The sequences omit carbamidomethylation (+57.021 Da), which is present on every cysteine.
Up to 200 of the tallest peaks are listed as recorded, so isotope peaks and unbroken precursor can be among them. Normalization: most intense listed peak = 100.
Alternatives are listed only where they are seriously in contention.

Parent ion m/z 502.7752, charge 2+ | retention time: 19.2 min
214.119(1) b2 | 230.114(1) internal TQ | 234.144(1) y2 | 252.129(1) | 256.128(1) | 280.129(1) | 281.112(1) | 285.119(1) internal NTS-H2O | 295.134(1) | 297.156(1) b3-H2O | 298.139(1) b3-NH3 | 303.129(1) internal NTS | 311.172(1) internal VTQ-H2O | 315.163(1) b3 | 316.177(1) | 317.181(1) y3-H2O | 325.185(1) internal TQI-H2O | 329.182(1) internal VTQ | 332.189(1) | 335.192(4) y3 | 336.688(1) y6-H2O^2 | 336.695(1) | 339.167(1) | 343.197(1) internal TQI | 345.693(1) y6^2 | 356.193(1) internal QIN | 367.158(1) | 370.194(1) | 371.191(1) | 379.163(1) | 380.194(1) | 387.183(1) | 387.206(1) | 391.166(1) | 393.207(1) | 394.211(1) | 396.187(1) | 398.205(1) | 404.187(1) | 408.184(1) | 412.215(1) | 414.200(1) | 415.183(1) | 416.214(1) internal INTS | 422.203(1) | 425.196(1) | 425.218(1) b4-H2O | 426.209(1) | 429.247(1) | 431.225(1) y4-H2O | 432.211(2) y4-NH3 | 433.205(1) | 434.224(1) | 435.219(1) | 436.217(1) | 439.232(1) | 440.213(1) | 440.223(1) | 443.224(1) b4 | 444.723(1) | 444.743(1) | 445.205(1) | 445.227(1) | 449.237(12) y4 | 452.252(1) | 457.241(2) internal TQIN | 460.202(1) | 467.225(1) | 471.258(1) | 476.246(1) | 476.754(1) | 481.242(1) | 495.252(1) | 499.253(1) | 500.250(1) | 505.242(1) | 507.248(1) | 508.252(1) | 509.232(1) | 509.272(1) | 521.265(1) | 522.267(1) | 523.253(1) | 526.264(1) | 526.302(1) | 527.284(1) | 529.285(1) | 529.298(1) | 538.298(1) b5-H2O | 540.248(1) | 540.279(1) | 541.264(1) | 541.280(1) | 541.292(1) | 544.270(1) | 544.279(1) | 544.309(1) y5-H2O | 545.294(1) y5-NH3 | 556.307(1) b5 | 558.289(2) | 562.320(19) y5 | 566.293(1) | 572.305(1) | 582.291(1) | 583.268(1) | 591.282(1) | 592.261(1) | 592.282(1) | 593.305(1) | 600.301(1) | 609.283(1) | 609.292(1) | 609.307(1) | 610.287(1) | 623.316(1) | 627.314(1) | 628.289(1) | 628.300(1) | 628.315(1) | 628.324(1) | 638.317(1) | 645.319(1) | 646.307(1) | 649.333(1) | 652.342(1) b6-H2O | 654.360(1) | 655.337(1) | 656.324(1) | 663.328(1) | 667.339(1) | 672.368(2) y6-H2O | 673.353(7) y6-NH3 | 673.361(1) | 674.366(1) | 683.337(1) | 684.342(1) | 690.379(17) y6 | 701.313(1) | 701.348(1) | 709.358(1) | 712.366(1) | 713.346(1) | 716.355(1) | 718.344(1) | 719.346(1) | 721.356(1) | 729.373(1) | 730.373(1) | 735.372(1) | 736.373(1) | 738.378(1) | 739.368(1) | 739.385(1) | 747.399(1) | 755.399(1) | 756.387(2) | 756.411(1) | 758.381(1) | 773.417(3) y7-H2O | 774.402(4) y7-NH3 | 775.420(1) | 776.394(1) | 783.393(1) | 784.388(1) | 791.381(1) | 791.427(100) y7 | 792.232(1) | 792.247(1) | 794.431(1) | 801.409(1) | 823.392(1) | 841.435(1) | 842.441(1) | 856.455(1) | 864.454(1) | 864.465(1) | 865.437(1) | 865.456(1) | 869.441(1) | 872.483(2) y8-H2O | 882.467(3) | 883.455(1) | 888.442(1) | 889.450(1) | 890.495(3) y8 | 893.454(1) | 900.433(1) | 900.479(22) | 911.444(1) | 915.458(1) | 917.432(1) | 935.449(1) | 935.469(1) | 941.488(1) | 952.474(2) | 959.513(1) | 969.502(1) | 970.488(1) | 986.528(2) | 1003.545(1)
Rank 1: NVTQINTSK (firm, 99%)
Formula: C41H73N13O16; Monoisotopic mass: 1003.5298 Da; Bonds covered: 7 of 8; Organism: Chryseobacterium nematophagum

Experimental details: Sample organism: Chryseobacterium nematophagum. Sample details: material: culture supernatant (secreted proteins); genotype: wild type; time: overnight culture; extract: TCA precipitation. Enzymatic digestion was performed using trypsin. Source instrument: timsTOF HT.